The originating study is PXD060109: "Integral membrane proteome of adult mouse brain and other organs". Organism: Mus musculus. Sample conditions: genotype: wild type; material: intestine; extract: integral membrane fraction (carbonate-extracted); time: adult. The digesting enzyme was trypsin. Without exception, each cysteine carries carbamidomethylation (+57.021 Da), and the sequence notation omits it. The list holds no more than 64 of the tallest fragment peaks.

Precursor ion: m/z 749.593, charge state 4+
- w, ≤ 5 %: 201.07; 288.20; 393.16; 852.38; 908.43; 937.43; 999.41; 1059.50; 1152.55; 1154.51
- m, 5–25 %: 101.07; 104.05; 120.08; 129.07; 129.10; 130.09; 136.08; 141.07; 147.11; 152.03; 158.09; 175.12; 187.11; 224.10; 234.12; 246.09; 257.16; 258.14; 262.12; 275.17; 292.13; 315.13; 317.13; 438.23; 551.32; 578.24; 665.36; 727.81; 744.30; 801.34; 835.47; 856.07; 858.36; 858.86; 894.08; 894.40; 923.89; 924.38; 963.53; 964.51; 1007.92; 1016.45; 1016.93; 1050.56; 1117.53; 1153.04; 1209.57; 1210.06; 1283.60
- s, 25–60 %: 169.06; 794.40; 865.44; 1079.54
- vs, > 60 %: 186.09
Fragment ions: {"y1 +K": 147.11, "y2 +Q": 275.17, "y3 +Y": 438.23, "y4 +L": 551.32, "y5 +N": 665.36, "y6 +E": 794.40, "y7 +A": 865.44, "y8 +V": 964.51, "y9 +D": 1079.54, "y18++": 1059.50, "y20++ +AD": 1152.55, "y21++ +N": 1209.57, "y24+++ +MNF": 937.43, "b2 +GQ": 186.09, "b3 +M": 317.13, "b5 +NF": 578.24, "y1-H2O": 129.10, "y1-NH3": 130.09, "y2-H2O": 257.16, "y2-NH3": 258.14, "b2-NH3": 169.06, "b18-NH3++": 1007.92, "a2": 158.09, "int NF-CO": 234.12, "int MN": 246.09, "int NF": 262.12, "int YQ": 292.13, "int AEN": 315.13, "int MNF": 393.16, "imm(Q)": 101.07, "imm(M)": 104.05, "imm(F)": 120.08, "imm(Y)": 136.08, "y21++ M+1": 1210.06}
Proposed peptide: GQMNFNADSSQHKDENIDVAENLYQK, 0.99
Modified residues: none; Elemental formula: C125H191N37O47S; Calculated monoisotopic mass: 2994.3414 Da; Share of listed intensity explained: 71%; Bond coverage: 14 of 25; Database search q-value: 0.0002; Protein: Glycoprotein-N-acetylgalactosamine 3-beta-galactosyltransferase 1 (C1galt1, Q9JJ06); Protein positions: 61-86; Organism: Mus musculus; Order taken from the database: G1-Q2, N4-F5, A7-D8, S9-I17